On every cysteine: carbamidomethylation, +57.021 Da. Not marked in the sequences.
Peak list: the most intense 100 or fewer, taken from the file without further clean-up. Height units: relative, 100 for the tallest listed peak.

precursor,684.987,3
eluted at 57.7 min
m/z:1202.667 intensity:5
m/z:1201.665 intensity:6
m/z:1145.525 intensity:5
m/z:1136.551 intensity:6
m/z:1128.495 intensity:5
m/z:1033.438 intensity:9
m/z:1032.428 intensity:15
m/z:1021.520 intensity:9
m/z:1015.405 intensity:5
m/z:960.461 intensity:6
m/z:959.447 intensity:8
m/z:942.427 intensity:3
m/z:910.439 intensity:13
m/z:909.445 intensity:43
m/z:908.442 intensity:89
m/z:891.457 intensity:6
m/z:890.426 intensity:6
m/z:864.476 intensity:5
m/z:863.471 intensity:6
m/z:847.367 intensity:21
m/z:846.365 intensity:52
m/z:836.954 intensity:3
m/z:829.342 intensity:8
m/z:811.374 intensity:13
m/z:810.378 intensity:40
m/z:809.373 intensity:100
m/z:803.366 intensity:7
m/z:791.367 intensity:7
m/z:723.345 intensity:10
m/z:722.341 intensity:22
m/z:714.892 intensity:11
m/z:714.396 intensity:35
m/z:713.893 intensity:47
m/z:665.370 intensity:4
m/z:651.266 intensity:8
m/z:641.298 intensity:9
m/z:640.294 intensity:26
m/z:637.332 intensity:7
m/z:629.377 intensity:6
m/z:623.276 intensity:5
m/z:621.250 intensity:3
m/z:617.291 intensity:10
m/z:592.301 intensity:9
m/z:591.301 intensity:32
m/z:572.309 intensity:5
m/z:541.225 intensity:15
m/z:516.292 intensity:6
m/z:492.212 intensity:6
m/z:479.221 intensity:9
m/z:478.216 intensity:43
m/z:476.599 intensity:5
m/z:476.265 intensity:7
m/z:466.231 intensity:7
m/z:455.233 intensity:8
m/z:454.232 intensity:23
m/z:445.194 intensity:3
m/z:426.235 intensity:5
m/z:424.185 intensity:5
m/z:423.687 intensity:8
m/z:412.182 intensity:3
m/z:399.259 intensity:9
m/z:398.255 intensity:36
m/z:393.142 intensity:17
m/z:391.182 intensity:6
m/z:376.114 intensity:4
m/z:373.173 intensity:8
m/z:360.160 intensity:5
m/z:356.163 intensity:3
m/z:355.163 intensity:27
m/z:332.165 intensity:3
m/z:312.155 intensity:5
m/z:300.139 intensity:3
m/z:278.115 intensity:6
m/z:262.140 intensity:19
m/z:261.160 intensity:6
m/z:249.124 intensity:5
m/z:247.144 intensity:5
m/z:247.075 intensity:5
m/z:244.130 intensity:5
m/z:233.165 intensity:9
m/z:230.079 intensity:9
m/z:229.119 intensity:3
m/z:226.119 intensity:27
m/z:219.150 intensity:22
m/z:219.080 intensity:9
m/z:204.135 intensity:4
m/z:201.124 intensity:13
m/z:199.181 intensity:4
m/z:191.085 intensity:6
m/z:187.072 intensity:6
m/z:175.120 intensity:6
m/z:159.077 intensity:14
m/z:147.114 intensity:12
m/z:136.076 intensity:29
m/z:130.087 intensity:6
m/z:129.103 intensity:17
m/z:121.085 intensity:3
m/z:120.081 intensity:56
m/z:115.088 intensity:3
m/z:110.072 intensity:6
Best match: DAPQEVYNDIVSMISEDK, 0.99
Theoretical neutral mass: 2051.9358 Da; Intensity explained: 62%; Observed mass: 2051.939 Da; Order not fixed by the main ion series: D1-A2, P3-Q4
Peak labels:
  809.373 y7
  908.442 y8
  909.445 y8+i
  478.216 y4
  810.378 y7+i
  591.301 y5
  136.076 immonium Y
  226.119 internal PQ
  355.163 internal PQE
  640.294 b6
  454.232 internal PQEV
  722.341 y6
  262.140 y2
  393.142 internal YND
  129.103 y1-H2O
  1032.428 b9
  541.225 b5
  159.077 a2
  811.374 y7+2i
  201.124 internal IS
  147.114 y1
  617.291 y11-NH3²⁺
  723.345 y6+i
  230.079 internal ND
  641.298 b6+i
  1033.438 b9+i
  592.301 y5+i
  479.221 y4+i
  219.080 internal SM
  1021.520 y9
  455.233 internal PQEV+i
  373.173 y3-H2O
  803.366 b7
  791.367 y7-H2O
  1136.551 y10
  130.087 y1-NH3
  187.072 b2
  278.115 internal YN
  391.182 y3
  492.212 internal VYND
  191.085 internal SM-CO
  890.426 y8-H2O
  1128.495 b10-NH3
  1145.525 b10
  244.130 y2-H2O
  1015.405 b9-NH3
  623.276 b6-NH3
  332.165 internal SMI
  356.163 internal PQE+i
  229.119 internal EV
  445.194 internal ISED
  412.182 b4

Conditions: The sample was taken from Homo sapiens. Note that fragmentation was by HCD.